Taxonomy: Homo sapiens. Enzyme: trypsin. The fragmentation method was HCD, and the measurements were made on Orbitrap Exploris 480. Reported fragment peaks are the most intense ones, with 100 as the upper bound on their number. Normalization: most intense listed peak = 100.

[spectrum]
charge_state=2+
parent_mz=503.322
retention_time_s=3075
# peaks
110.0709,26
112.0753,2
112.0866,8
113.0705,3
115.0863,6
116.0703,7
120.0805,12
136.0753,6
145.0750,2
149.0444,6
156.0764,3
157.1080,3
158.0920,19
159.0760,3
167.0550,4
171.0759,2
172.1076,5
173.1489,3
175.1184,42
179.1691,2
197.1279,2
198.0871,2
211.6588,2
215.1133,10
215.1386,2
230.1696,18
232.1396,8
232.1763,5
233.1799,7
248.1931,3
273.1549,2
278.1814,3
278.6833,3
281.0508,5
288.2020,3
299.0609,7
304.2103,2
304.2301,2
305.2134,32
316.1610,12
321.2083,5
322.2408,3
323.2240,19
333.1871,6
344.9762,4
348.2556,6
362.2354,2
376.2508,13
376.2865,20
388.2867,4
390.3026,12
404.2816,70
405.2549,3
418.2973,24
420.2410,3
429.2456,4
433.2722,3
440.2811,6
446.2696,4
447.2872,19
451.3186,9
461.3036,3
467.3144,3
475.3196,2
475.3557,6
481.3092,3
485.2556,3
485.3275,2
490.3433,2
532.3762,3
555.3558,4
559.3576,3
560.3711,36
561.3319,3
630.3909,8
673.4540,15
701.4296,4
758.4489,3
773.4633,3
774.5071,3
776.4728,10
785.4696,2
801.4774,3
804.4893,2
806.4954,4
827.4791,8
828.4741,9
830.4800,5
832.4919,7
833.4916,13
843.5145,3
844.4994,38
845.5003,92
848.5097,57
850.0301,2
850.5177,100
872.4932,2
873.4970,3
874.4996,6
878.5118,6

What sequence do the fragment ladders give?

Neutral precursor mass: 1004.629 Da, from m/z 503.322 at charge 2+.

y-ion ladder, read starting at the C-terminus, from H2O plus a proton (19.018):
y1 175.1184: +156.1006 = R
y2 232.1396: +57.0212 = G
y3 333.1871: +101.0475 = T
y4 446.2696: +113.0825 = L/I
y5 559.3576: +113.0880 = L/I
y6 630.3909: +71.0333 = A
Subtract the last y ion from the whole peptide (MH+): 375.25 = A with the terminal +304.21

The b series is read from the N-terminus and starts from a proton (1.007):
b1 376.2508: +375.2435 = A with the terminal +304.21
b2 447.2872: +71.0364 = A
b3 560.3711: +113.0839 = L/I
b4 673.4540: +113.0829 = L/I
b5 774.5071: +101.0531 = T
Gap between the last b ion and the whole peptide (MH+, less water): 213.12 = maybe G + R, or N + V; order not shown

Matched peptide: (tmtpro)-AALLTGR. Calculated mass: 1004.630 Da. Caveat: nothing in these steps tells L from I.

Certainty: firm
Annotated peaks:
175.1184  y1
560.3711  b3
305.2134  intact tag
158.0920  y1-NH3
447.2872  b2
673.4540  b4
376.2508  b1
316.1610  y3-NH3
215.1133  y2-NH3
630.3909  y6
112.0866  imm(R-NH3)
232.1396  y2
348.2556  a1
333.1871  y3
429.2456  y4-NH3
446.2696  y4
559.3576  y5
157.1080  y1-H2O
774.5071  b5
532.3762  a3